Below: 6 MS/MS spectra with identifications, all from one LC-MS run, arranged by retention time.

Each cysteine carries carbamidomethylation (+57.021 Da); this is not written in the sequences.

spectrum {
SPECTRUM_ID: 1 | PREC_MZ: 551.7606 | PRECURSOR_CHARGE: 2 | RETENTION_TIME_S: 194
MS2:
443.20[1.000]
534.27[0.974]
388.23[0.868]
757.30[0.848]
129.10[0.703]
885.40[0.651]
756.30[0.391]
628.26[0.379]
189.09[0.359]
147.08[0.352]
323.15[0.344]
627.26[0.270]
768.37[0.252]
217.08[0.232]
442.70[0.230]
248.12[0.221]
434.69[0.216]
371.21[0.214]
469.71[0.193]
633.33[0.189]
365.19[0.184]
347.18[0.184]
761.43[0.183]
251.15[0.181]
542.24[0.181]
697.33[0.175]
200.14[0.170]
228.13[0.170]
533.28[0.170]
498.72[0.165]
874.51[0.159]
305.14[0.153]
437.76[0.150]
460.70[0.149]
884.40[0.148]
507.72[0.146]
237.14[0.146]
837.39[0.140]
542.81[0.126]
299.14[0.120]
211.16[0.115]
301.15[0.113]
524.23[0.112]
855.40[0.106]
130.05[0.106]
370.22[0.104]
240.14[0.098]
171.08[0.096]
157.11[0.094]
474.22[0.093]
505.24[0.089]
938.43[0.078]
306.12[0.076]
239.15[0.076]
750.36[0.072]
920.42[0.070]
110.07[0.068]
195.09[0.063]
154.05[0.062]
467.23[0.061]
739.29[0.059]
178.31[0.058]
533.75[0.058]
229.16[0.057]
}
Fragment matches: y1 = 147.08, y2 = 248.12, b2 = 237.14, b8 = 697.33, b9 = 768.37, b10 = 855.40, y1-17 = 130.05, b9-18 = 750.36, b10-18 = 837.39, b11-18 = 938.43, immonium H = 110.07
Shortlist:
- VHTGSSGAASTQ, 90%

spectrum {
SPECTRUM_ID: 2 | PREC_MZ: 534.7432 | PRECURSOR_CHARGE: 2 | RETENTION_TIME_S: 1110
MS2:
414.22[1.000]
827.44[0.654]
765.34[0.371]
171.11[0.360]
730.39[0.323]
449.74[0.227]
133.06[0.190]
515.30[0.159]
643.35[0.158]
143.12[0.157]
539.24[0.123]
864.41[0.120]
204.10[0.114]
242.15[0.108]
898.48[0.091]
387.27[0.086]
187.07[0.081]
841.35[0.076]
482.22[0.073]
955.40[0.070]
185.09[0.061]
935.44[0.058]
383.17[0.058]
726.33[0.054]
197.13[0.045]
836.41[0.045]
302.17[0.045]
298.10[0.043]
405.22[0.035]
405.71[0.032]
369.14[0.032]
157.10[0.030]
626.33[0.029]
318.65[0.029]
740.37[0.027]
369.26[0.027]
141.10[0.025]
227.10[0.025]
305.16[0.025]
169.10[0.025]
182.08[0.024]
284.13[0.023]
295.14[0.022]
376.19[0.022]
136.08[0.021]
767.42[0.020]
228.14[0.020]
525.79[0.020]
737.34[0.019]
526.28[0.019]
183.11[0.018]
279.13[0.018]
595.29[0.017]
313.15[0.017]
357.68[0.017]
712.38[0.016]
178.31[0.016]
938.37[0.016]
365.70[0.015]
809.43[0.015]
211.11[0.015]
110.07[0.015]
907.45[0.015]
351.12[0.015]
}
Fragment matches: y1 = 182.08, y4 = 595.29, y5 = 726.33, y6 = 841.35, y7 = 955.40, b2 = 228.14, y7-17 = 938.37, b2-17 = 211.11, immonium Y = 136.08
Shortlist:
- LNDMRQEY, 85%
- something else, 15%

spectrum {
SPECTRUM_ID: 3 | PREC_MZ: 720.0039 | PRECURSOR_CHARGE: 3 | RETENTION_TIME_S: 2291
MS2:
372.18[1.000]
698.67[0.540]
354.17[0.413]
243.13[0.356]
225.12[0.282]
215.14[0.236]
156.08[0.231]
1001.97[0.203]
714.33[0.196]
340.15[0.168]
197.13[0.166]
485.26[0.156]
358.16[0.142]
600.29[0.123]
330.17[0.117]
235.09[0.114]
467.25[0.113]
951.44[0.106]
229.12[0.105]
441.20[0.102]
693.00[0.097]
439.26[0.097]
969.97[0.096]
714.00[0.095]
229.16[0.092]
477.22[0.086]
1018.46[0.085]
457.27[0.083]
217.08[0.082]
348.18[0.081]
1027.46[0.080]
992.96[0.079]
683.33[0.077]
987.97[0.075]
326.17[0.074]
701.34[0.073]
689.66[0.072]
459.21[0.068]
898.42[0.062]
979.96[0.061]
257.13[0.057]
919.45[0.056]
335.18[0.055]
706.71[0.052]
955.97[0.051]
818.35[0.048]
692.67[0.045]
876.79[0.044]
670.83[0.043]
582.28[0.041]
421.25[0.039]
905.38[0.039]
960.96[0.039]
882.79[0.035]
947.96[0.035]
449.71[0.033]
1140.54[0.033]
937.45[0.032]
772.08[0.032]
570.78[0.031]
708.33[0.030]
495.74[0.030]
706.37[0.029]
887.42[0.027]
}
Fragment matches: y1 = 156.08, y2 = 257.13, y5^2 = 335.18, y7 = 898.42, y7^2 = 449.71, y8 = 1027.46, y9 = 1140.54, y9^2 = 570.78, y11^2 = 670.83, b7 = 818.35, b8 = 905.38, b9 = 1018.46, b15^2 = 887.42, b16^2 = 951.44, b17^2 = 1001.97, y5-18^2 = 326.17, y7-17^2 = 441.20, b17-18^2 = 992.96, precursor-64^3 = 698.67, precursor-18^3 = 714.00, precursor-17^3 = 714.33
Shortlist:
- M[+15.9949]NGDRIDSLLENDRQQTH, 99%

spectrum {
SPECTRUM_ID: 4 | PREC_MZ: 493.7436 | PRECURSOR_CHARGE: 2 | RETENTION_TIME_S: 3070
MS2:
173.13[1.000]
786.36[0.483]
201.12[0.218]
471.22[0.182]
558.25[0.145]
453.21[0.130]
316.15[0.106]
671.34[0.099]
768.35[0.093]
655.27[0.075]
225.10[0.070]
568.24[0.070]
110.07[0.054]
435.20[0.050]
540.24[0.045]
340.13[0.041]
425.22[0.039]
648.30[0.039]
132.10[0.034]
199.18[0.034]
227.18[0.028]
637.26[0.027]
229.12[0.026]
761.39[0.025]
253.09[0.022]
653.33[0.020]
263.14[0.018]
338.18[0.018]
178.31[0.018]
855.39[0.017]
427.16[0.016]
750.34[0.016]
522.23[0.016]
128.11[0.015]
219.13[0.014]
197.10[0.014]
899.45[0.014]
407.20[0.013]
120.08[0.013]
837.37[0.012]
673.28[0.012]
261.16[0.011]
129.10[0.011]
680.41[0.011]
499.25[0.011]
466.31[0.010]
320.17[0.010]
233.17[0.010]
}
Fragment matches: y2 = 219.13, y8 = 899.45, b3 = 340.13, b4 = 453.21, b5 = 540.24, b6 = 655.27, b7 = 768.35, y2-18 = 201.12, b4-18 = 435.20, b5-18 = 522.23, b6-18 = 637.26, b7-18 = 750.34, a4 = 425.22, LSD internal = 316.15, HLS-18 internal = 320.17, HLS internal = 338.18, immonium H = 110.07
Shortlist:
- SDHLSDLIS, 90%

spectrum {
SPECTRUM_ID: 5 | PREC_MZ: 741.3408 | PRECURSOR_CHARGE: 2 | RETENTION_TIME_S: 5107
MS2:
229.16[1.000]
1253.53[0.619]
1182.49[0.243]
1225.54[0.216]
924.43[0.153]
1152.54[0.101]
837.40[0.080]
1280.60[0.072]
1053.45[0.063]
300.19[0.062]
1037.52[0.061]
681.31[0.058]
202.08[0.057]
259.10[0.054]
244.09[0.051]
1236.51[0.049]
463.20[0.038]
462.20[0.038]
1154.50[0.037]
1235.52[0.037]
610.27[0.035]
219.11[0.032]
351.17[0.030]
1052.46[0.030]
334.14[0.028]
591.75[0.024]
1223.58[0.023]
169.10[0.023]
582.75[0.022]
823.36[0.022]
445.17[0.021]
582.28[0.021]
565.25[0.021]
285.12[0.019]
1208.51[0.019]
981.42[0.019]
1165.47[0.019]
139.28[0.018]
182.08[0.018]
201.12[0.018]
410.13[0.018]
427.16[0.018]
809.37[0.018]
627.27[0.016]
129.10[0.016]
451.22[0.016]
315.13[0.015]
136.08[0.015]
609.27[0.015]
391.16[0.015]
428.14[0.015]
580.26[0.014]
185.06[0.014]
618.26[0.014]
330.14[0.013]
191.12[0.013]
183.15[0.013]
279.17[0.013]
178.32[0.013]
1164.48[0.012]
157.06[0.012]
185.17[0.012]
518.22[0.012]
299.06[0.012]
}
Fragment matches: y2 = 229.16, y3 = 300.19, y4 = 451.22, y5 = 580.26, y6 = 681.31, y8 = 837.40, y9 = 924.43, y10 = 1037.52, y11 = 1152.54, y12 = 1223.58, y13 = 1280.60, b2 = 202.08, b3 = 259.10, b4 = 330.14, b5 = 445.17, b12 = 1182.49, b13 = 1253.53, b2-17 = 185.06, b5-18 = 427.16, b5-17 = 428.14, b7-18 = 627.27, b12-18 = 1164.48, b12-17 = 1165.47, b13-18 = 1235.52, b13-17 = 1236.51, a12 = 1154.50, a13 = 1225.54, AP internal = 169.10, LS internal = 201.12, GAD internal = 244.09
Shortlist:
- SNGADLSGVTEEAPL with a sodium ion in place of a proton (+21.982 Da) (unlocalised), 90%

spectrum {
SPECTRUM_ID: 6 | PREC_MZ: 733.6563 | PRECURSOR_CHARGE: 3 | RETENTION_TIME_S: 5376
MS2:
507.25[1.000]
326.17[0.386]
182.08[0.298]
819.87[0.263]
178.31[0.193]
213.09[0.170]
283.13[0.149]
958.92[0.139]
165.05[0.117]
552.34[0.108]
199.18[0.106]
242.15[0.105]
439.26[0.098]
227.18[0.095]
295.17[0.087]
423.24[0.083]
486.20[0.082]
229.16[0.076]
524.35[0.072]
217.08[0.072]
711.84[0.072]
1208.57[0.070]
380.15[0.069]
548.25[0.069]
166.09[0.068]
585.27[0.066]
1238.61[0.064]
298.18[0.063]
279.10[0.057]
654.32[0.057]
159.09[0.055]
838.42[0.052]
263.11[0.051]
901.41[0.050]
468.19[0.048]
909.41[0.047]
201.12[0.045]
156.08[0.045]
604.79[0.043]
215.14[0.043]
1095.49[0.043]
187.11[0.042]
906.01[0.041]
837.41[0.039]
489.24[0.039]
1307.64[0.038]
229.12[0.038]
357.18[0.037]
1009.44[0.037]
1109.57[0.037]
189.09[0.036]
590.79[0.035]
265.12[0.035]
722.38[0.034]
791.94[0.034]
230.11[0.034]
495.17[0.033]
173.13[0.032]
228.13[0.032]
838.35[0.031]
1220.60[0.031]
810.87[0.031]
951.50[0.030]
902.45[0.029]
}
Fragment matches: y1 = 182.08, y2 = 283.13, b2 = 242.15, b8 = 909.41, b9 = 1095.49, b9^2 = 548.25, b10 = 1208.57, b10^2 = 604.79, b11 = 1307.64, b11^2 = 654.32, b12^2 = 711.84, b14^2 = 819.87, b15^2 = 901.41, b16^2 = 958.92, b17^2 = 1009.44, y2-18 = 265.12, y3-18 = 380.15, b14-18^2 = 810.87, DTDY internal = 495.17, immonium W = 159.09
Shortlist:
- LQKGN[+0.9840]DDHWIVDTDYDTY, 90%

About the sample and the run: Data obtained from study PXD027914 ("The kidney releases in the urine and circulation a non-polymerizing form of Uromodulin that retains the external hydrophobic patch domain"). The sample derives from Homo sapiens. The digestion used chymotrypsin. The peptide ions were fragmented by HCD.